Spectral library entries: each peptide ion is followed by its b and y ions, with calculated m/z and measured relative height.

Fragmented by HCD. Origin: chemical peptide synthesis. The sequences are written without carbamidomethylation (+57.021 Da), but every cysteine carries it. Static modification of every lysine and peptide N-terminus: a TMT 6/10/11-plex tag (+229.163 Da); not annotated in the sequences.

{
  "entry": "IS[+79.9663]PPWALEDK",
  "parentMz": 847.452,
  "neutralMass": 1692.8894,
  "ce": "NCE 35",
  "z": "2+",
  "ms2": {"343.254": [32, "b1"],"376.276": [80, "y1"],"491.303": [20, "y2"],"510.253": [28, "b2"],"544.303": [5, "y7 2+"],"592.829": [19, "y8 2+"],"620.345": [17, "y3"],"733.429": [15, "y4"],"804.466": [17, "y5"],"990.546": [10, "y6"],"1087.599": [22, "y7"],"1184.651": [100, "y8"],"1318.628": [3, "b9"]}
}

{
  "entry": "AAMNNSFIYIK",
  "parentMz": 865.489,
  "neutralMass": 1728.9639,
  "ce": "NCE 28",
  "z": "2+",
  "ms2": {"301.207": [38, "b1"],"372.244": [37, "b2"],"376.276": [100, "y1"],"489.360": [38, "y2"],"503.285": [32, "b3"],"617.328": [16, "b4"],"652.423": [57, "y3"],"731.371": [16, "b5"],"765.507": [21, "y4"],"818.403": [18, "b6"],"912.576": [14, "y5"],"965.471": [27, "b7"],"999.608": [13, "y6"],"1078.555": [35, "b8"],"1113.651": [10, "y7"],"1227.693": [16, "y8"],"1241.619": [23, "b9"],"1354.703": [24, "b10"],"1358.734": [10, "y9"],"1429.771": [12, "y10"]}
}

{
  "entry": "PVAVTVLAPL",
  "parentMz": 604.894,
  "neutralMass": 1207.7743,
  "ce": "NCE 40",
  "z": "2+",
  "ms2": {"229.155": [100, "y2"],"300.192": [4, "y3"],"426.291": [13, "b2"],"497.328": [30, "b3"],"596.397": [29, "b4"],"697.445": [43, "b5"],"796.513": [29, "b6"],"909.597": [17, "b7"],"980.634": [4, "b8"]}
}

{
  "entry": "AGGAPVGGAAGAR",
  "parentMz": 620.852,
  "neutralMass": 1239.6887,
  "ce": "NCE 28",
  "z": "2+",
  "ms2": {"175.119": [48, "y1"],"301.207": [69, "b1"],"303.178": [6, "y3"],"358.229": [18, "b2"],"374.215": [6, "y4"],"415.250": [23, "b3"],"486.287": [100, "b4"],"559.295": [13, "y7"],"583.340": [4, "b5"],"682.409": [27, "b6"],"739.430": [6, "b7"],"755.416": [73, "y9"],"796.451": [9, "b8"],"826.453": [12, "y10"],"867.489": [21, "b9"],"883.474": [11, "y11"],"938.526": [24, "b10"],"940.496": [51, "y12"],"995.547": [8, "b11"],"1066.584": [24, "b12"]}
}

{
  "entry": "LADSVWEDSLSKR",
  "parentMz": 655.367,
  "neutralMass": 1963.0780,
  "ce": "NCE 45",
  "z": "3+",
  "ms2": {"175.119": [60, "y1"],"266.692": [3, "y2 2+"],"310.208": [2, "y3 2+"],"343.254": [37, "b1"],"366.750": [4, "y4 2+"],"410.266": [51, "y5 2+"],"414.291": [19, "b2"],"467.780": [8, "y6 2+"],"529.318": [100, "b3"],"532.301": [2, "y7 2+"],"532.377": [4, "y2"],"616.350": [92, "b4"],"619.409": [7, "y3"],"625.341": [7, "y8 2+"],"674.875": [1, "y9 2+"],"715.419": [45, "b5"],"718.391": [8, "y10 2+"],"732.493": [3, "y4"],"775.904": [3, "y11 2+"],"811.423": [2, "y12 2+"],"819.525": [26, "y5"],"895.490": [4, "b12 2+"],"901.498": [10, "b6"],"934.552": [12, "y6"],"1030.541": [4, "b7"],"1063.594": [12, "y7"],"1145.568": [10, "b8"],"1249.674": [16, "y8"],"1348.742": [2, "y9"],"1435.774": [2, "y10"],"1550.801": [2, "y11"],"1621.838": [2, "y12"]}
}

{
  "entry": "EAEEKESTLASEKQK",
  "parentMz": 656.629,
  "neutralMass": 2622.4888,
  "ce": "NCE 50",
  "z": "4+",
  "ms2": {"359.213": [100, "b1"],"376.276": [67, "y1"],"430.250": [53, "b2"],"431.300": [6, "y3 2+"],"495.821": [3, "y4 2+"],"504.334": [45, "y2"],"523.300": [10, "b5 2+"],"539.337": [3, "y5 2+"],"559.292": [81, "b3"],"574.856": [4, "y6 2+"],"587.821": [14, "b6 2+"],"631.337": [17, "b7 2+"],"681.861": [18, "b8 2+"],"688.335": [53, "b4"],"725.438": [3, "y9 2+"],"738.403": [9, "b9 2+"],"773.922": [5, "b10 2+"],"817.438": [7, "b11 2+"],"1045.593": [5, "b5"],"1077.667": [7, "y5"],"1148.704": [5, "y6"],"1174.636": [5, "b6"]}
}

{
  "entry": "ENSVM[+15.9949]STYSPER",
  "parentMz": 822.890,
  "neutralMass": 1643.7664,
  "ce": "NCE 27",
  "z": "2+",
  "ms2": {"175.119": [100, "y1"],"359.213": [60, "b1"],"401.214": [34, "y3"],"473.256": [25, "b2"],"488.246": [20, "y4"],"560.288": [24, "b3"],"651.310": [15, "y5"],"659.356": [35, "b4"],"752.357": [14, "y6"],"806.392": [16, "b5"],"839.389": [17, "y7"],"893.424": [7, "b6"],"986.425": [10, "y8"],"1157.535": [12, "b8"],"1172.525": [11, "y10"],"1244.567": [16, "b9"],"1286.568": [9, "y11"],"1470.662": [11, "b11"]}
}